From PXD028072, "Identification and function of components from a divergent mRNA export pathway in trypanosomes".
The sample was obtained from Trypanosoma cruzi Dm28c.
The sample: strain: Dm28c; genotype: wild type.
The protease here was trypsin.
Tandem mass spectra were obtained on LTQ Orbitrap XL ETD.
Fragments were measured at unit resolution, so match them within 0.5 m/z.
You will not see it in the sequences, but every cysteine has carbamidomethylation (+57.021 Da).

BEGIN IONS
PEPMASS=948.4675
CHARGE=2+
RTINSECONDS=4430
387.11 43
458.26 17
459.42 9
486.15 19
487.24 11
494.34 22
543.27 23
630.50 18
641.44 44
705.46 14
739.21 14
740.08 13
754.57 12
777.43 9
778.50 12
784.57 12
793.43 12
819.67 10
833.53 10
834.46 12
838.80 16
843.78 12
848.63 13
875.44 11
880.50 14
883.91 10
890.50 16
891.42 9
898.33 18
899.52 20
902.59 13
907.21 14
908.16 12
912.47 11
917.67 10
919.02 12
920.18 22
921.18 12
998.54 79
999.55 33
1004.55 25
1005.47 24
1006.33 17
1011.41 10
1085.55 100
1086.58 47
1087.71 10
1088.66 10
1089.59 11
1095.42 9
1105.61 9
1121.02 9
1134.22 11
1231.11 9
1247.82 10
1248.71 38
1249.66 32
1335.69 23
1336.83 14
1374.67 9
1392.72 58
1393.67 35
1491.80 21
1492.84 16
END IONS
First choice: EQM[+15.9949]VGSYSPFIFFLSK 99%
Modified residues: oxidation on M3 | Precursor error: +1.5 ppm | Explained intensity: 56% | Backbone bonds with an ion: 10 of 15 | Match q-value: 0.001 | From protein: ABC transporter (TCDM_08166, V5D8T8) | Location: 467-482 | Neutral mass: 1894.920 Da | Stretches of unproven order: Q2-M3, P9-F10, F13-K16
Fragment assignments:
1085.55: y9
998.54: y8
1392.72: y12
1086.58: y9 iso1
641.44: y5
387.11: b3-18
1248.71: y10
1393.67: y12 iso1
999.55: y8 iso1
1249.66: y10 iso1
1335.69: y11
543.27: b5-18
494.34: y4
1491.80: y13
486.15: b4-18
898.33: b8
1492.84: y13 iso1
1336.83: y11 iso1
754.57: y6
883.91: y15^2
1374.67: y12-18 or a12